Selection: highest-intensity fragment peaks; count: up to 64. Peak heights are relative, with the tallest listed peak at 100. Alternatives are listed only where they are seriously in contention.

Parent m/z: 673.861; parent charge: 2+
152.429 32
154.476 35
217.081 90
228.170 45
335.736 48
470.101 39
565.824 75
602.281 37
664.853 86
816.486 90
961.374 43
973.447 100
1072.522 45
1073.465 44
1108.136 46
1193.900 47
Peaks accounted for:
ion	m/z
y7	816.49
y10++ +ADK	565.82
b2 +TD	217.08
b6	602.28
b9 +EEI	973.45
b10 +V	1072.52
p-H2O++	664.85
internal VK	228.17
Proposed peptide: TDADKAEEIVKK, probability 90%
Formula: C57H99N15O22
Calculated mass: 1345.7089 Da
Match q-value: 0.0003
Protein match: Aspartokinase (lysC, O67221)
Protein positions: 311-322
Measured neutral mass: 1345.707 Da
Stretches of unproven order: T1-D2, A3-K5, E7-I9

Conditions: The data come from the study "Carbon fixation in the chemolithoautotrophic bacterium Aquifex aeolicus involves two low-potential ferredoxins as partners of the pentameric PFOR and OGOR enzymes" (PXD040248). Sample from Aquifex aeolicus. Conditions of this sample: strain: VF5; material: cells; medium: SME mineral medium with H2/CO2 and thiosulfate; time: late exponential phase; extract: soluble fraction. enzyme=trypsin. The fragmentation method was HCD, and the measurements were made on Q Exactive.